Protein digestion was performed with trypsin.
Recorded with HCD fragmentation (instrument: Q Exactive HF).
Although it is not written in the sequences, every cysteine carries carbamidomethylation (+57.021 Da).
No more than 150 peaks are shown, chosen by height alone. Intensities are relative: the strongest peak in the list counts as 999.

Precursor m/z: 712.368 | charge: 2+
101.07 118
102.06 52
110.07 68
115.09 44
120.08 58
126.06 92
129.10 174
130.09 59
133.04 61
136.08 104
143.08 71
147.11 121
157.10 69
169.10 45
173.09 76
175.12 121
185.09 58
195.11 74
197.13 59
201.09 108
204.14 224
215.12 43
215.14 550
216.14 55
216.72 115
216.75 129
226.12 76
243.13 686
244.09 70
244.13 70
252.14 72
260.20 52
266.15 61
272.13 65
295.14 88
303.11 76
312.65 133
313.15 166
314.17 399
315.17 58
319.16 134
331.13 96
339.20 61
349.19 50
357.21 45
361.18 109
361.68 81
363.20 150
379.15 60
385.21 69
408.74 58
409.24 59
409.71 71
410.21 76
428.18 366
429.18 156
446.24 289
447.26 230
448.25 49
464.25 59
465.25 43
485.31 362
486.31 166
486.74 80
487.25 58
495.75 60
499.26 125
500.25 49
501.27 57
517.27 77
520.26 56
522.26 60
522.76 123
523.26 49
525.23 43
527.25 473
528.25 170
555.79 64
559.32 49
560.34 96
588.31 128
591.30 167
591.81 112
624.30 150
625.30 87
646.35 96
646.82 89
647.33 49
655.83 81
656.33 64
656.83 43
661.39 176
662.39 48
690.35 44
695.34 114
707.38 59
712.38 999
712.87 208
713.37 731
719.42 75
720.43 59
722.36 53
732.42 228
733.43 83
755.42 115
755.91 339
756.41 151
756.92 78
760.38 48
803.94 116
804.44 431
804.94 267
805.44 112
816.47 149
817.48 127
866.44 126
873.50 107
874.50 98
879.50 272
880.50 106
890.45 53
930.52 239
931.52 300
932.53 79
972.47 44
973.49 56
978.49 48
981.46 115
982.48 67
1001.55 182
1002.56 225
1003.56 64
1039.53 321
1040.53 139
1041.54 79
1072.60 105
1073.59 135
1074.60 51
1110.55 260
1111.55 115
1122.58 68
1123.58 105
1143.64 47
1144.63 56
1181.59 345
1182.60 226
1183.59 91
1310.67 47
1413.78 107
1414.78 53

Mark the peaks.
mz,ion
147.11,y1 +K
204.14,y2 +G
319.16,y3 +D
447.26,y4 +K
560.34,y5 +I
661.39,y6 +T
732.42,y7 +A
879.50,y8 +F
1039.53,y9 +C
520.26,y9^2
555.79,y10^2 +A
1181.59,y11 +A
591.30,y11^2
655.83,y12^2 +E
243.13,b2 +IE
314.17,b3 +A
385.21,b4 +A
129.10,y1-H2O
130.09,y1-NH3
646.82,y12-H2O^2
215.14,a2
357.21,a4
272.13,int(EAA)
379.15,int(ACF)
102.06,immonium E
120.08,immonium F
133.04,immonium C(cam)
216.14,a2+i
315.17,b3+i
591.81,y11^2+i
656.33,y12^2+i
656.83,y12^2+2i
662.39,y6+i
733.43,y7+i
880.50,y8+i
1040.53,y9+i
1041.54,y9+2i
1182.60,y11+i
1183.59,y11+2i

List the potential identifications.
IEAACFATIKDGK (confidence 99%)

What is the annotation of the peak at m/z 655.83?
m/z 655.83 is due to y12^2, that is, the last 12 residues (EAACFATIKDGK), charge 2+.